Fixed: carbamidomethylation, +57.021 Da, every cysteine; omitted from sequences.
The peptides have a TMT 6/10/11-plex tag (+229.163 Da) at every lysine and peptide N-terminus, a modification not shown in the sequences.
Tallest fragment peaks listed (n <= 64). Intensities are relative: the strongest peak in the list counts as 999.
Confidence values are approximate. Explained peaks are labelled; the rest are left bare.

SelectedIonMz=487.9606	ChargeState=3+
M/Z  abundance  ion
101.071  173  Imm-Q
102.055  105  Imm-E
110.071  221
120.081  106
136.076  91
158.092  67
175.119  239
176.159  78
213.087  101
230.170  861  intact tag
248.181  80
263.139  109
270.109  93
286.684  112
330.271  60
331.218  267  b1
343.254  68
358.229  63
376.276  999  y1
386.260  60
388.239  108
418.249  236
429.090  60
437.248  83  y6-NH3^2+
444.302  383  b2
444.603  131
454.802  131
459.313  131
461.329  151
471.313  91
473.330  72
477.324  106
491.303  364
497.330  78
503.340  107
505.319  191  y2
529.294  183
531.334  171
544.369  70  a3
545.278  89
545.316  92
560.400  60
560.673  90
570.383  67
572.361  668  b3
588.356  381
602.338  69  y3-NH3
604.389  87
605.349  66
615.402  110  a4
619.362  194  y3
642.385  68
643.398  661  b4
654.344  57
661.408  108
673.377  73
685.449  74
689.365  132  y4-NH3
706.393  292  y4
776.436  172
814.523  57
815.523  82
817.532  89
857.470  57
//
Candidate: TLQALSNEK (prob. 0.99)
Mods: only the fixed ones; Monoisotopic mass: 1460.8604 Da; Precursor mass error: -0.3 ppm; Intensity explained: 49%; Bond coverage: 8 of 8; From protein: Neuronal migration protein doublecortin (Dcx, Q9ESI7); Protein's organism: Rattus norvegicus; Residues whose order the peaks leave open: none

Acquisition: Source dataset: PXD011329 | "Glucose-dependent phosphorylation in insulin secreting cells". Species: Rattus norvegicus. Sample details: strain: INS-1E; material: cell lysate; medium: Krebs-Ringer bicarbonate HEPES buffer; multiplexed conditions: high glucose 16.7 mM and low glucose 2.5 mM at 5, 30 and 60 min. Digestion of the proteins employed trypsin. Acquisition instrument: LTQ Orbitrap Elite.